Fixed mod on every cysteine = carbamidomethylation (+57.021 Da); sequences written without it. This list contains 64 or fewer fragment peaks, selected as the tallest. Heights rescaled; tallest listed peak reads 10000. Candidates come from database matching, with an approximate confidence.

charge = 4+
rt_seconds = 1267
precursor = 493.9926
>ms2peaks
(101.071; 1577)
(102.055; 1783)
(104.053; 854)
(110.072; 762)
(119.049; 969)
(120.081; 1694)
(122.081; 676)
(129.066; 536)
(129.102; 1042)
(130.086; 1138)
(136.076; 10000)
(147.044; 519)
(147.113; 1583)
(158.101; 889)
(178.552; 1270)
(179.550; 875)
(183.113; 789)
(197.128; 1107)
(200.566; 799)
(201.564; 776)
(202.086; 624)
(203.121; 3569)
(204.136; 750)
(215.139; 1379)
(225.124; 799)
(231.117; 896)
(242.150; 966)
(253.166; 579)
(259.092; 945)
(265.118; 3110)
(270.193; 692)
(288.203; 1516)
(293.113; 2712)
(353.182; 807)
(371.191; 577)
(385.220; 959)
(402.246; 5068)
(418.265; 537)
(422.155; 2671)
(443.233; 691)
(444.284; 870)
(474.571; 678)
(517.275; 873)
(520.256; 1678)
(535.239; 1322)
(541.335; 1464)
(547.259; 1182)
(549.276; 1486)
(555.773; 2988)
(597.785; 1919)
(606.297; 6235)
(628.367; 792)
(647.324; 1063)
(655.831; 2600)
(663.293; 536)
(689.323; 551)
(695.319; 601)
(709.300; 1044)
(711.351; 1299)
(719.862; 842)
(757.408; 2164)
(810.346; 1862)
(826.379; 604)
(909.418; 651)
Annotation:
402.246  y3 +LRN
517.275  y4 +D
689.323  y6 +GD
826.379  y7 +H
520.256  y9^2 +GR
555.773  y10^2 +A
606.297  y11^2 +T
655.831  y12^2 +V
719.862  y13^2 +Q
293.113  b2 +YE
422.155  b3 +E
535.239  b4 +L
663.293  b5 +Q
385.220  y3-NH3
547.259  y10-NH3^2
597.785  y11-NH3^2
647.324  y12-NH3^2
711.351  y13-NH3^2
265.118  a2
129.066  internal AG
242.150  internal LQ
259.092  internal EE
270.193  internal LR
353.182  internal ELQ-H2O
371.191  internal ELQ
101.071  Imm-Q
102.055  Imm-E
110.072  Imm-H
136.076  Imm-Y
Proposed peptide: YEELQVTAGRHGDDLRN
Confidence: secure, 99%
Mods: none
Explained intensity: 60%
Cleavages seen: 11 of 16
Neutral mass: 1971.941 Da
Another precursor seems to contribute: MVESPPSLK, 2+, precursor 494.26. Ions: y1 147.113, b2 231.117, y4 444.284, y5 541.335, y6 628.367, y7 757.408

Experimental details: The specimen is from Homo sapiens. Recorded for this sample: method: Q Exactive, LC-MS/MS. Which fragmentation method? HCD.